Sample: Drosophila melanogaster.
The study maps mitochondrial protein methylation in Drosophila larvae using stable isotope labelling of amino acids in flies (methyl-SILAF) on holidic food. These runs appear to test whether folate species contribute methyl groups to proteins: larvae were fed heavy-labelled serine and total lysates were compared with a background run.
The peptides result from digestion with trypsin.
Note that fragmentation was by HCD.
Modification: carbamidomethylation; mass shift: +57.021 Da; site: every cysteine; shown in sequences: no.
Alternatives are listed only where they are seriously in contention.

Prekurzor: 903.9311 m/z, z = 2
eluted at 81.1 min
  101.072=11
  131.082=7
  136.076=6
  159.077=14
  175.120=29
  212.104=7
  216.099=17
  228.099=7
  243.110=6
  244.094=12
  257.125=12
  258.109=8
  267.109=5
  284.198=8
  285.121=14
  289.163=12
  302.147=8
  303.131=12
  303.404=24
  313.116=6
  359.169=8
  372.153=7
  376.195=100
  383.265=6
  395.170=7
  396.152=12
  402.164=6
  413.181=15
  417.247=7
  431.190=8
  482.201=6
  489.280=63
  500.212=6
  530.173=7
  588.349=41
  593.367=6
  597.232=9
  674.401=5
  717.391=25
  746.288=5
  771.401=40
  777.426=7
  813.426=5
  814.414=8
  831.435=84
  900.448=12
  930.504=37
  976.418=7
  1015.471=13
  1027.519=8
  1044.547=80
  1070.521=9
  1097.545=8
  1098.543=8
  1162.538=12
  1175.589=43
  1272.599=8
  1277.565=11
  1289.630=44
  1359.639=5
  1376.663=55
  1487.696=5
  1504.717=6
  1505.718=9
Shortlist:
#1 GSGTQSNMNVNEVISNR | firm
PTMs: none
Chemical formula: C70H119N25O29S
Monoisotopic mass: 1805.8326 Da
Precursor error: +8.3 ppm
Matched intensity: 73%
Protein: fumarate hydratase (Fum1, Q8SXM1)
Position in protein: 129-145
Protein's organism: Drosophila melanogaster
Fragment assignments: 101.07 Imm-Q | 131.08 GT-CO internal | 159.08 GT internal | 175.12 y1+ | 216.10 QS internal | 244.09 NE internal | 285.12 b4-H2O+ | 289.16 y2+ | 303.13 b4+ | 359.17 y3-NH3+ | 376.20 y3+ | 413.18 b5-H2O+ | 431.19 b5+ | 489.28 y4+ | 500.21 b6-H2O+ | 588.35 y5+ | 717.39 y6+ | 813.43 y7-H2O+ | 814.41 y7-NH3+ | 831.44 y7+ | 930.50 y8+ | 976.42 b10+ | 1027.52 y9-NH3+ | 1044.55 y9+ | 1175.59 y10+ | 1272.60 y11-NH3+ | 1289.63 y11+ | 1359.64 y12-NH3+ | 1376.66 y12+ | 1487.70 y13-NH3+ | 1504.72 y13+ | 1505.72 y13+ isotope